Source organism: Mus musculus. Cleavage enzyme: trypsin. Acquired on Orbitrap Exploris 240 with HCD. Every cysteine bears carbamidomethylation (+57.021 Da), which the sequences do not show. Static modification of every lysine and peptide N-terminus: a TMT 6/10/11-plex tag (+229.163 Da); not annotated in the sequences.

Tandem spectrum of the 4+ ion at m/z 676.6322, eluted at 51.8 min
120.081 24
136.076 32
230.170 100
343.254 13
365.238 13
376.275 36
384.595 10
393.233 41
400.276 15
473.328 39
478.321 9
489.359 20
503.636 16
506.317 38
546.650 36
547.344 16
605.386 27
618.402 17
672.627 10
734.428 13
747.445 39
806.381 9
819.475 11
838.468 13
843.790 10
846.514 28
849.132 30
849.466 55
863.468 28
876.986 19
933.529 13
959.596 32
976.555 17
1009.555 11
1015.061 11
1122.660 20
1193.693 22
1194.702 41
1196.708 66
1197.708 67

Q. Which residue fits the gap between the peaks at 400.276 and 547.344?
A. It works out to 147.068, which fits phenylalanine (F) (residue mass 147.068).

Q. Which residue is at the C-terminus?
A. Residue: lysine (K).

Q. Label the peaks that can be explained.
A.
ion	m/z
y1 +K	376.275
y5+++	384.595
y8+++ +NQD	503.636
y9++ +E	819.475
y9+++	546.650
y10++ +D	876.986
y11++ +I	933.529
y12++ +Y	1015.061
b2 +AV	400.276
b3 +F	547.344
b5 +QY	838.468
imm F	120.081
imm Y	136.076
cleaved tag	230.170

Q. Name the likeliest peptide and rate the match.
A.
1. AVFQYIDENQDRYVKK | almost certain

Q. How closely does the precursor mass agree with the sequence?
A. The error is -0.1 ppm relative to the theoretical m/z of 676.6323.

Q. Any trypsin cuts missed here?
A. 2, located after R12 and K15.

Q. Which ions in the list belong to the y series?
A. y1, y5, y8, y9, y10, y11 and y12.